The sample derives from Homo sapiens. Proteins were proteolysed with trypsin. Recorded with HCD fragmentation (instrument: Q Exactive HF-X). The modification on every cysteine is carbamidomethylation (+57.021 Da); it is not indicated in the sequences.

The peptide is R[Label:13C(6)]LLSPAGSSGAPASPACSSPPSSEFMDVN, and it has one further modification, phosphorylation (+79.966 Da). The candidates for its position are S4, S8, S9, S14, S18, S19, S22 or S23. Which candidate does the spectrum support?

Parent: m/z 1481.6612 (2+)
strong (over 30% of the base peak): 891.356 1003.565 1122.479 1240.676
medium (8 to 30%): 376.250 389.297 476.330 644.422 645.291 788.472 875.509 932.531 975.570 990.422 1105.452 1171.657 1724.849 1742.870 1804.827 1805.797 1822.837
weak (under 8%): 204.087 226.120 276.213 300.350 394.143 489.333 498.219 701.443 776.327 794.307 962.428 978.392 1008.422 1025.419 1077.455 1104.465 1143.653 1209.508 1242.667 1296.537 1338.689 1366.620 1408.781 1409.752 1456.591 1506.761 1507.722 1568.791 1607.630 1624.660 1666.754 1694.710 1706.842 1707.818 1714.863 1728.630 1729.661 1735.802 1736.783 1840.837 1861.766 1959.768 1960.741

Result: site S14, R[Label:13C(6)]LLSPAGSSGAPAS[Phospho]PACSSPPSSEFMDVN. The observation of b(16) at 1506.761, y(15) at 1624.660 and b(17) at 1666.754 is consistent with S14 and inconsistent with S18. For b(9) at 875.509, b(11) at 1003.565 and b(13) at 1171.657, S14 gives a match and placement on S9 gives none. Supporting ion data: y(11) at 1209.508, b(16) at 1506.761 and y(15) at 1624.660. Fit: S14, not S19.

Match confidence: 99%
Assignments: 226.120 PAG internal | 276.213 b(2) | 389.297 b(3) | 394.143 FMD internal | 476.330 b(4) | 498.219 PPSSE internal | 644.422 b(6) | 645.291 PPSSEF internal | 701.443 b(7) | 788.472 b(8) | 875.509 b(9) | 932.531 b(10) | 975.570 a(11) | 1003.565 b(11) | 1025.419 y(9) | 1104.465 y(10)-H2O | 1105.452 y(10)-NH3 | 1122.479 y(10) | 1143.653 a(13) | 1171.657 b(13) | 1209.508 y(11) | 1240.676 b(14)-H3PO4 | 1296.537 y(12) | 1366.620 b(28)-H3PO4^2 | 1408.781 b(16)-H3PO4 | 1456.591 y(13) | 1506.761 b(16) | 1568.791 b(17)-H3PO4 | 1607.630 y(15)-NH3 | 1624.660 y(15) | 1666.754 b(17) | 1735.802 b(18)-H2O | 1736.783 b(18)-NH3 | 1742.870 b(19)-H3PO4 | 1822.837 b(19)-H2O | 1840.837 b(19) | 1861.766 y(18)-H3PO4 | 1959.768 y(18)